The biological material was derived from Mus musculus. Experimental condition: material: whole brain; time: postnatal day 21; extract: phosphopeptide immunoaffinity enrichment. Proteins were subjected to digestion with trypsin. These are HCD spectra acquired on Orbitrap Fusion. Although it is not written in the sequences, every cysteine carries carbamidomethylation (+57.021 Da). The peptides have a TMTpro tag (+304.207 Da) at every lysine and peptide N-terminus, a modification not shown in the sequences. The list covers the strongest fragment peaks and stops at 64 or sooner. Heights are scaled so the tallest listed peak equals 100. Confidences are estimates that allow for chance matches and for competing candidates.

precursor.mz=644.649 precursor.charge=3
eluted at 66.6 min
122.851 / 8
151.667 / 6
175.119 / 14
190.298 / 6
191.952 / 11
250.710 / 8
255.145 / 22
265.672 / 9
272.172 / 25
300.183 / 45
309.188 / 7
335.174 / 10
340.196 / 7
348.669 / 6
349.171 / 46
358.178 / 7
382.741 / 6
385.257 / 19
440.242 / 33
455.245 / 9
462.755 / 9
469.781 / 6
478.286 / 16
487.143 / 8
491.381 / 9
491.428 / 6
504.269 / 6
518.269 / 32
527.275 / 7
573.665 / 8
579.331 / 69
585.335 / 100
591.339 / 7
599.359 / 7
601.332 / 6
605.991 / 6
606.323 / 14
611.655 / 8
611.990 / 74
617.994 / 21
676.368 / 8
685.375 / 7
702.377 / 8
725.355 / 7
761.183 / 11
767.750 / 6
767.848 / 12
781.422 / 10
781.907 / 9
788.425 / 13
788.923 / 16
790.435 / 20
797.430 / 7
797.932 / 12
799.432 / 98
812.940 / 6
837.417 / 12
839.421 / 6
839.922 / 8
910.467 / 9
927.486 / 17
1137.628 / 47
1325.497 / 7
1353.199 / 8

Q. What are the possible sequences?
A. S[Phospho]RS[Phospho]PLQPTSEIPR
Confidence: very strong

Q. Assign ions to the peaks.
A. [(799.43, "y7"), (611.99, "precursor-H3PO4+++"), (1137.63, "y10"), (349.17, "b3-H3PO4++"), (518.27, "b6-H3PO4++"), (272.17, "y2"), (255.15, "y2-NH3"), (385.26, "y3"), (927.49, "y8"), (175.12, "y1"), (781.42, "y7-H2O"), (910.47, "y8-NH3"), (455.25, "y8-H2O++"), (781.91, "b11-H3PO4++"), (265.67, "b2-H3PO4++"), (702.38, "y6"), (725.36, "b10-H3PO4++"), (601.33, "y5")]

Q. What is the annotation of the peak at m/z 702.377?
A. Ion: y6. m/z: 702.377. Corresponds to the last 6 residues (TSEIPR), charge 1+.